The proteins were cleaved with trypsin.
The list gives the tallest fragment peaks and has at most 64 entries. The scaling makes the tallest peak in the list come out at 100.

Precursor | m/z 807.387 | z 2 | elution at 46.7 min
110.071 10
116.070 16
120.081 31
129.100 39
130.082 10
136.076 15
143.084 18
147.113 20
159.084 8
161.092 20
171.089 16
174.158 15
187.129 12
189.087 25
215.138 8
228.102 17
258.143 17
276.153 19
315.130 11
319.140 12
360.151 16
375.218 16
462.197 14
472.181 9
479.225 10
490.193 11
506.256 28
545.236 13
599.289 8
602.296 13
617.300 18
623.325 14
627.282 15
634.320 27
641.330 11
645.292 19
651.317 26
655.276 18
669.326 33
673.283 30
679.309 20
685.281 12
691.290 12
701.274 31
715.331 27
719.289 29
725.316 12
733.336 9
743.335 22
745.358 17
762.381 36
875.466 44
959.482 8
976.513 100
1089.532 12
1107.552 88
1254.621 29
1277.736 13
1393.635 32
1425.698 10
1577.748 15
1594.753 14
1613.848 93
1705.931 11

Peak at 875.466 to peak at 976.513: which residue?
The spacing of 101.047 matches threonine (T), whose residue mass is 101.048.

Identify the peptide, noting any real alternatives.
STGNFMTLQQMVEK, probability 99%

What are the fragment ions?
Imm-F	120.08
y1-H2O+	129.10
y1+	147.11
a2+	161.09
b2+	189.09
TL internal	215.14
y2-H2O+	258.14
y2+	276.15
GNF internal	319.14
b4+	360.15
b5-NH3+	490.19
y5-NH3+	617.30
y5+	634.32
y6-NH3+	745.36
y6+	762.38
y7+	875.47
y8-NH3+	959.48
y8+	976.51
y9-H2O+	1089.53
y9+	1107.55
y10+	1254.62
y12+	1425.70

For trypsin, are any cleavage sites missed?
The peptide contains none.

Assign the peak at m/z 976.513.
m/z 976.513 is due to y8+, that is, the last 8 residues (TLQQMVEK), charge 1+.

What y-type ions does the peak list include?
y1, y2, y5, y6, y7, y8, y9, y10 and y12.

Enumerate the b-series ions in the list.
b2 and b4.